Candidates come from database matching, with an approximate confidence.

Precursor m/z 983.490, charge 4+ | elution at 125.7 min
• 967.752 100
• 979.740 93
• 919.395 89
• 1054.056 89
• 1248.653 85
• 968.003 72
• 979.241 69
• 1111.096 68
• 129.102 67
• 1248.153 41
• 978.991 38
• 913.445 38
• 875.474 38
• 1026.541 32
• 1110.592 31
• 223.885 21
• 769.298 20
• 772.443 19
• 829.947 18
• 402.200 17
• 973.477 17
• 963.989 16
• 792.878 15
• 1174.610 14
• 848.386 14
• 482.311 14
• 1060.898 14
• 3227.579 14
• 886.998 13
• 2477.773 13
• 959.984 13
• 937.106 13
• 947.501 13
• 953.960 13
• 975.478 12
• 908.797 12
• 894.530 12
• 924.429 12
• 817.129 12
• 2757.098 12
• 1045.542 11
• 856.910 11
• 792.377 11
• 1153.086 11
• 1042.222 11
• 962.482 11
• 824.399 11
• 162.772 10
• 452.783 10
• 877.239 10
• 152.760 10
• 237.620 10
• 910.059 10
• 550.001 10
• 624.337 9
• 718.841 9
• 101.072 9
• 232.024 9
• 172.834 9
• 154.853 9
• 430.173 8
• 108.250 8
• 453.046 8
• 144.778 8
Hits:
- KGTDDSM(+15.99)TLQSQKFQIGDYLDIAITPPNRAPPPSGR (tentative)
Measured neutral mass: 3929.931 Da
Peaks accounted for: {"772.443": "y15++", "829.947": "y16++ +D", "1054.056": "y20++", "1110.592": "y21++ +I", "1174.610": "y22++ +Q", "1248.153": "y23++ +F", "1060.898": "y29+++", "402.200": "b4+", "718.841": "b13++", "792.377": "b14++ +F", "1045.542": "y20-NH3++", "978.991": "prec-H2O++++", "979.241": "prec-NH3++++", "101.072": "immonium Q", "792.878": "b14++ M+1", "1111.096": "y21++ M+1", "1248.653": "y23++ M+1"}

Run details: The sample analysed here came from Homo sapiens. The sample: strain: K562; material: nuclear fraction; extract: total protein; method: nanoLC-MS/MS Q Exactive Plus, data-dependent; fraction: unfractionated. The proteins had been digested by trypsin. Note that fragmentation was by HCD.